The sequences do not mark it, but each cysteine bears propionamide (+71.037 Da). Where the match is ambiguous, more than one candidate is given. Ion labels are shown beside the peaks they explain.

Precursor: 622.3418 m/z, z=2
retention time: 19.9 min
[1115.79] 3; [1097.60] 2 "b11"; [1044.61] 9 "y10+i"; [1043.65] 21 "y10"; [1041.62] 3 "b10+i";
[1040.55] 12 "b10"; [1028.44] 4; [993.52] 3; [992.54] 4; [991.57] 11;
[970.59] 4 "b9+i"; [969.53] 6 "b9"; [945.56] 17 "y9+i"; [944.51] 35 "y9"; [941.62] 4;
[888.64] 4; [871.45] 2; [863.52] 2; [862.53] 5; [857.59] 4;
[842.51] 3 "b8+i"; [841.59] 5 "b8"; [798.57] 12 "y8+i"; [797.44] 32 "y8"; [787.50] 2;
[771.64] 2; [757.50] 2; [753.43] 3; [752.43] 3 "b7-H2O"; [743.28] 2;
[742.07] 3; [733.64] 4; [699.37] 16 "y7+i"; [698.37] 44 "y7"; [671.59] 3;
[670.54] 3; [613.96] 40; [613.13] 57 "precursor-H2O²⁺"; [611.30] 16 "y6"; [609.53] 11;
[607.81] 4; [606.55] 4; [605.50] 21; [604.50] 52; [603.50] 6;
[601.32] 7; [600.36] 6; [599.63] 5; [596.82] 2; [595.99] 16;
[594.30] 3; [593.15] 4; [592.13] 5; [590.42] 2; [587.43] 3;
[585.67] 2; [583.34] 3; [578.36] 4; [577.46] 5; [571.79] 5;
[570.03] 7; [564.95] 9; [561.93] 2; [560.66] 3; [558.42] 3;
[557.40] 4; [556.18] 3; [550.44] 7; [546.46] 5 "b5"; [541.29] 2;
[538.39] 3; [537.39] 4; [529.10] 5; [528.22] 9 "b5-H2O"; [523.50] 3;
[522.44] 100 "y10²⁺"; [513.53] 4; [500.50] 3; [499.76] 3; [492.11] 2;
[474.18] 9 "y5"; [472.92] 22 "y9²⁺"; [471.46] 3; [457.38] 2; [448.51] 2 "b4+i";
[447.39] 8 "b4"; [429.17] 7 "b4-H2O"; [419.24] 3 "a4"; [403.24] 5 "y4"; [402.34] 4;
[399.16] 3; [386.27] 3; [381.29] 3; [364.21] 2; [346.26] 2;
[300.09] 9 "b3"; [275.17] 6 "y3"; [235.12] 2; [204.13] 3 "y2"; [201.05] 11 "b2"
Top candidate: TVVFVSHAQAGK, 0.99
PTMs: none | Monoisotopic mass: 1242.6721 Da | Cleavages seen: 10 of 11 | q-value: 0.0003 | Measured neutral mass: 1242.669 Da | Stretches of unproven order: T1-V2

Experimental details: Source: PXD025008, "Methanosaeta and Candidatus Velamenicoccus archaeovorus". The sample: run type: fraction series; organism: Methanosaeta and Candidatus Velamenicoccus archaeovorus (enrichment culture); material: cells; medium: methanogenic medium with limonene as carbon source; fraction: gel slice 02. The proteins were cleaved with trypsin. Instrument = LTQ Orbitrap Velos; fragmentation = CID. The fragment scans are low resolution (about ±0.5 m/z).